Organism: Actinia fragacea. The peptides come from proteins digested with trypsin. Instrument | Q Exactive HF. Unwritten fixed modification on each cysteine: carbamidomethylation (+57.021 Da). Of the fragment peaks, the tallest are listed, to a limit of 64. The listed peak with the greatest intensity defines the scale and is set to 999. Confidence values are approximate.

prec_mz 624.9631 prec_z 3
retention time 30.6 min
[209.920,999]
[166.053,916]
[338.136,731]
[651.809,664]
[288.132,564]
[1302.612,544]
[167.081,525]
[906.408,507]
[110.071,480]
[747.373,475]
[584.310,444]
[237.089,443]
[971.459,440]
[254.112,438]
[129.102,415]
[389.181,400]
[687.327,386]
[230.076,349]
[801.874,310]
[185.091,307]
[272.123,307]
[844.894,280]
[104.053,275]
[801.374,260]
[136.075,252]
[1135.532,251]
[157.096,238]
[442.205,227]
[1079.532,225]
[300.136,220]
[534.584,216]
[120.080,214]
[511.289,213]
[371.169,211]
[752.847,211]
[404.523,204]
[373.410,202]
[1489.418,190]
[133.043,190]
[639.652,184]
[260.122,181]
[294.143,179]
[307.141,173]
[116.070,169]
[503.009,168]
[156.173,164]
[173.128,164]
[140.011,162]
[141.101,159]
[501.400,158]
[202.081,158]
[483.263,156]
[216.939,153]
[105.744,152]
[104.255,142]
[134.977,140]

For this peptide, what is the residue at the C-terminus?
Arginine, R.

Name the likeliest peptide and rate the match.
PSSPMAPAYSHYTGGPPR [0.99]

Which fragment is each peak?
104.053 is imm(M); 110.071 is imm(H); 136.075 is imm(Y); 157.096 is a2; 167.081 is b2-H2O; 185.091 is b2; 254.112 is b3-H2O; 272.123 is b3; 300.136 is int(PMA); 371.169 is int(MAPA); 483.263 is y5; 534.584 is y15^3; 584.310 is y6; 651.809 is y12^2; 687.327 is y13^2; 747.373 is y7; 752.847 is y14^2; 801.374 is y15^2; 801.874 is y15^2 13C; 844.894 is y16^2; 971.459 is y9; 1302.612 is y12